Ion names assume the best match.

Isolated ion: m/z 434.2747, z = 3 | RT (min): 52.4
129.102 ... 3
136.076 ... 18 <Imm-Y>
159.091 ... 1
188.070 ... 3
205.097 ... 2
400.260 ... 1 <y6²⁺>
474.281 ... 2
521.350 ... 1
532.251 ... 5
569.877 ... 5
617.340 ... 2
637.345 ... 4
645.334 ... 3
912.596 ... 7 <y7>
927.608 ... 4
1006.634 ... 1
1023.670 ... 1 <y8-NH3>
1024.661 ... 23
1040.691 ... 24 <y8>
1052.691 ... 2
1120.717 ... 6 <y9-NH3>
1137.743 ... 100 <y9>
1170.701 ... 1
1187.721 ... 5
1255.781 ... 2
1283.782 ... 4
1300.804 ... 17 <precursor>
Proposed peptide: YPKLRELIRL
Conf.: fairly confident
Formula: C61H105N17O14; Monoisotopic mass: 1299.8027 Da; Error: -0.3 ppm; Intensity explained: 71%; Cleavages seen: 4 of 9; Measured neutral mass: 1299.802 Da

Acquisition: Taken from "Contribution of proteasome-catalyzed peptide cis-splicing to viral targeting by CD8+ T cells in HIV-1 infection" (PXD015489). Sample species: Homo sapiens. Experimental condition: strain: C8166; material: T cell line cells; treatment: uninfected; extract: HLA class I-bound peptides (W6/32 immunoprecipitation). No digest: the peptides were measured without adding a protease. These spectra were measured on Orbitrap Fusion Lumos.